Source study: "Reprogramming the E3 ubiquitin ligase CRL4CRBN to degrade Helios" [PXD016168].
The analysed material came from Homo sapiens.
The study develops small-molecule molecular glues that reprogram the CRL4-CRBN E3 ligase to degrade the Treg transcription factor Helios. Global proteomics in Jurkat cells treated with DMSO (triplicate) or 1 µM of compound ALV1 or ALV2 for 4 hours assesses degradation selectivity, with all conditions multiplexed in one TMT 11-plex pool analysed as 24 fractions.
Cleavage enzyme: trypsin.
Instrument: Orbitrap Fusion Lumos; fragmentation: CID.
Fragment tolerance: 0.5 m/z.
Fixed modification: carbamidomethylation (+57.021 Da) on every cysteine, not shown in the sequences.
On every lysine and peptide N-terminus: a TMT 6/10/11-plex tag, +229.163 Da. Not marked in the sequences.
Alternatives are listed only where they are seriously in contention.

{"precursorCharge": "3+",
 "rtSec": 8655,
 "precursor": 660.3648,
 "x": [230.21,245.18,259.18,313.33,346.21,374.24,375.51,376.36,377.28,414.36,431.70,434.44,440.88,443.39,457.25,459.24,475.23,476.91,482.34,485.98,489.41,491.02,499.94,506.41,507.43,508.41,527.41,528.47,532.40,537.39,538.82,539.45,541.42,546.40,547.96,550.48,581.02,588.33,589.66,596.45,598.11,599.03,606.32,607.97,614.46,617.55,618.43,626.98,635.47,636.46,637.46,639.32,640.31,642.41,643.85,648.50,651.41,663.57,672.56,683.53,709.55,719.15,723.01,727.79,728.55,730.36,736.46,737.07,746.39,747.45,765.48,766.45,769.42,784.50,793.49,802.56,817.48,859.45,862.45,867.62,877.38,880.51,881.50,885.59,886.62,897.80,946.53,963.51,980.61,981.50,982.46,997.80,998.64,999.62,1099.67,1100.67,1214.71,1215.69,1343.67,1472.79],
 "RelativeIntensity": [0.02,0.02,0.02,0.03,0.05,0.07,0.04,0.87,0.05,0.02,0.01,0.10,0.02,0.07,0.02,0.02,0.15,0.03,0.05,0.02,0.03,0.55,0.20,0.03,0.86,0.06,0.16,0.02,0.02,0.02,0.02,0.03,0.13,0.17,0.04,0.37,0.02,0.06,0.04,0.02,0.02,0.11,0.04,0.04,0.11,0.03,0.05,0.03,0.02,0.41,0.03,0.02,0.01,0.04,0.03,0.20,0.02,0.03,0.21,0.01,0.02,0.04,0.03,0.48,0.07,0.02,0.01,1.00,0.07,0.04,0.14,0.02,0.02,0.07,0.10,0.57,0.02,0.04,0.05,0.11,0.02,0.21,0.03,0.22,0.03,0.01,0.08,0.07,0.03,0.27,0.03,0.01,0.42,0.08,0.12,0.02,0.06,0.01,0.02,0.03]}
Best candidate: PSLSLGTITDEEMK
Probability correct: 98%
Modified residues: only the fixed ones; Formula: C80[13C]8H149N17[15N]2O29S; Calculated monoisotopic mass: 1978.0698 Da; Error: +1.4 ppm; Matched intensity: 76%; Source protein: Nuclear mitotic apparatus protein 1 (NUMA1, Q14980); Residues: 1944-1957; Neutral mass: 1978.073 Da; Order taken from the database: P1-S2
Explained peaks: 376.36 y1; 377.28 y1 13C; 414.36 b2; 434.44 b7-H2O^2; 440.88 y5^2; 443.39 b7^2; 489.41 y2-H2O; 491.02 b8-H2O^2; 499.94 b8^2; 507.43 y2; 508.41 y2 13C; 527.41 b3; 528.47 b3 13C; 541.42 b9-H2O^2; 547.96 y7^2; 550.48 b9^2; 607.97 b10^2; 614.46 b4; 626.98 y9^2; 636.46 y3; 637.46 y3 13C; 663.57 b11-H2O^2; 672.56 b11^2; 737.07 b12^2; 765.48 y4; 766.45 y4 13C; 784.50 b6; 793.49 b13-H2O^2; 802.56 b13^2; 862.45 y5-H2O; 867.62 b7-H2O; 880.51 y5; 881.50 y5 13C; 885.59 b7; 886.62 b7 13C; 963.51 y6-H2O; 981.50 y6; 982.46 y6 13C; 998.64 b8; 999.62 b8 13C; 1099.67 b9; 1100.67 b9 13C; 1214.71 b10; 1215.69 b10 13C; 1472.79 b12